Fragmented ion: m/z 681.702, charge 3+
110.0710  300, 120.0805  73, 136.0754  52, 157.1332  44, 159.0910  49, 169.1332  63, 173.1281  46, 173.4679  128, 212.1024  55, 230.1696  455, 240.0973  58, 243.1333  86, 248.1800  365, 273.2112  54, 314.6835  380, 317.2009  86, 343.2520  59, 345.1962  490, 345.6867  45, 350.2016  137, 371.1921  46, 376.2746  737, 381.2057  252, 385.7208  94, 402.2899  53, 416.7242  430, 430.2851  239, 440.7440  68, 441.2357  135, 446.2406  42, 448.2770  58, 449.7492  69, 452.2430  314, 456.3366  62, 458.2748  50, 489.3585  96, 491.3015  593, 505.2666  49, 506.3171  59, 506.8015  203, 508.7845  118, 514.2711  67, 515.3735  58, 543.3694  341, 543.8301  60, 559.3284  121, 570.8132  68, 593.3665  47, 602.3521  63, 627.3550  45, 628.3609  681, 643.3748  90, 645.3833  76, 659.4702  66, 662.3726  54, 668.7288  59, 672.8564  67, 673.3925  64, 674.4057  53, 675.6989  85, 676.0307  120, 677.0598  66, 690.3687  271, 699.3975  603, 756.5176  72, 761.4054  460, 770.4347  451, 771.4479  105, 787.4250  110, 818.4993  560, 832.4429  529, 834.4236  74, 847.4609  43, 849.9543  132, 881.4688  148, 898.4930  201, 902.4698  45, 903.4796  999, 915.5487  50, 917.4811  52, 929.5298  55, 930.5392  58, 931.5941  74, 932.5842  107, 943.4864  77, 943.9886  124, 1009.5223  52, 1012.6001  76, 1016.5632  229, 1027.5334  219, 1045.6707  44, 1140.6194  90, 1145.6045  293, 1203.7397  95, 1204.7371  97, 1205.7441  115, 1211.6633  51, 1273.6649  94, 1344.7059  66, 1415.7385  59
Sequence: [TMT6plex]-N[Deamidated]TLMAAALEQAAHDK[TMT6plex]
How sure: confident
Molecular formula: C82[13C]8H149N21[15N]2O28S; Calculated mass: 2042.0872 Da; Bonds covered: 14 of 14; Protein match: NADH-ubiquinone oxidoreductase-like protein (CTHT_0009140, G0S086); Residues: 64-78; Taxon: Chaetomium thermophilum; Order not shown by the fragments: none
Assigned peaks: imm(H) = 110.0710, intact tag = 230.1696, internal-LE = 243.1333, y3 2+ = 314.6835, a1 = 317.2009, b1 = 345.1962, y4 2+ = 350.2016, internal-LEQ = 371.1921, y1 = 376.2746, y5 2+ = 385.7208, y6-H2O 2+ = 440.7440, y6-NH3 2+ = 441.2357, b2 = 446.2406, y6 2+ = 449.7492, y2 = 491.3015, y7-H2O 2+ = 505.2666, y7 2+ = 514.2711, b3 = 559.3284, y8 2+ = 570.8132, y3 = 628.3609, a4 = 662.3726, precursor-H2O 3+ = 675.6989, precursor-NH3 3+ = 676.0307, b4 = 690.3687, y4 = 699.3975, b5 = 761.4054, y5 = 770.4347, b6 = 832.4429, y14 2+ = 849.9543, y6-NH3 = 881.4688, y6 = 898.4930, b7 = 903.4796, y7-H2O = 1009.5223, b8 = 1016.5632, y7 = 1027.5334, y8 = 1140.6194, b9 = 1145.6045, y9 = 1211.6633, b10 = 1273.6649, b11 = 1344.7059, b12 = 1415.7385

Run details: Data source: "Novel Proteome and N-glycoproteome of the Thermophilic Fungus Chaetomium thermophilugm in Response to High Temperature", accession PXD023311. The sample analysed here came from Thermochaetoides thermophila. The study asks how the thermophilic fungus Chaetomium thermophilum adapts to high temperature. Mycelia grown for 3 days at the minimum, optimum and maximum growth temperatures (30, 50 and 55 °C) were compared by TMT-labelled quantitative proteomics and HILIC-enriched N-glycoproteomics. Sample conditions: strain: CGMCC 3.17990; material: mycelium; medium: CCM medium; time: 3 days growth; temperature: 30, 50 and 55 °C mixed in one TMT set; fraction: 14. Digested with trypsin. Fragmentation by HCD; spectra measured on Q Exactive Plus.